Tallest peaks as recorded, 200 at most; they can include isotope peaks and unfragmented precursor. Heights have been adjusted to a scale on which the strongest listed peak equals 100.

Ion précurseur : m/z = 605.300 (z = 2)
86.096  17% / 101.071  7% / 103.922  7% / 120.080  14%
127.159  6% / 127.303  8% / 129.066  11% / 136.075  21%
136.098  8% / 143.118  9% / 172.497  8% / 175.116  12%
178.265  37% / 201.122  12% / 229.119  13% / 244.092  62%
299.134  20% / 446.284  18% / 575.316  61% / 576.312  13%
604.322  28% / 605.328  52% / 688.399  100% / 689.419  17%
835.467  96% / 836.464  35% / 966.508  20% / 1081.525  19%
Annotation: imm. L/I at 86.096, a_2 at 101.071, imm. F at 120.080, b_2 at 129.066, int SL at 201.122, b_3 at 244.092, y_5 at 575.316, y_6 at 688.399, y_7 at 835.467, y_7 13C at 836.464, y_8 at 966.508, y_9 at 1081.525
Proposed sequence: GADMFIESLAR
Certainty: very high, 99%
Next best: none found
PTMs: none
Elemental formula: C52H84N14O17S
Calculated monoisotopic mass: 1208.5860 Da
Matched intensity: 62%
Cleavages seen: 5 of 10
Measured neutral mass: 1208.585 Da
Residues the ladder does not order: G1-A2, E7-R11

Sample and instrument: Conditions of this sample: organism: Saccharomyces cerevisiae. The protease here was trypsin. MS2 fragmentation method: HCD.